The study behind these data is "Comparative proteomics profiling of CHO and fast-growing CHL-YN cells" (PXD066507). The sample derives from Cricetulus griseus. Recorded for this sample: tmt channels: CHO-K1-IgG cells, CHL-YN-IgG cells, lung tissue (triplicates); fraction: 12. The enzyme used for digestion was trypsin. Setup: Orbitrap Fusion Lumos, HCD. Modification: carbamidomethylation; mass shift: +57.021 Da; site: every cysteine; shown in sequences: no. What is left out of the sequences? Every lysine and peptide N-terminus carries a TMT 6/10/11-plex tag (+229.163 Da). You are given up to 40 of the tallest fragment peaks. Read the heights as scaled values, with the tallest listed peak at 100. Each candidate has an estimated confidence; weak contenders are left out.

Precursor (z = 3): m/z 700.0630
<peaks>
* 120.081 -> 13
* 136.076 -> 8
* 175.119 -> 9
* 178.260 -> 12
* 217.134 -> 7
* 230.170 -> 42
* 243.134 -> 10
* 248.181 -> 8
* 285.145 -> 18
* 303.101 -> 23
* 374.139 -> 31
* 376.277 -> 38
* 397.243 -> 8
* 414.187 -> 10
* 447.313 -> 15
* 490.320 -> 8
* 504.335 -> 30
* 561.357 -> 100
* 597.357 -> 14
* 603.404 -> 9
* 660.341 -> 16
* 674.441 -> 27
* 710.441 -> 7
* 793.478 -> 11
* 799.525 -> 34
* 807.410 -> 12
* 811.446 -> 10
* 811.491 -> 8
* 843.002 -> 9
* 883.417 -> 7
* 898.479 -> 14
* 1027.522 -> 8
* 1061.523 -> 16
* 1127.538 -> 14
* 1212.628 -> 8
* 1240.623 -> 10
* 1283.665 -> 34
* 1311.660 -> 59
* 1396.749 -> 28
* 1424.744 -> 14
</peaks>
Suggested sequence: QPAAITLLGGAVESLSADR
ID confidence: fairly high, 90%
Other possibilities: none
PTMs: only the fixed ones
Elemental formula: C88[13C]4H157N24[15N]O30
Calculated mass: 2097.1633 Da
Precursor mass error: +1.9 ppm
Backbone bonds with an ion: 5 of 18
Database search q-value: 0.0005
Peak assignments: y1 175.119 | whole tag 230.170 | b4 597.357 | b5 710.441 | b6-H2O 793.478 | b6 811.491 | y11 1061.523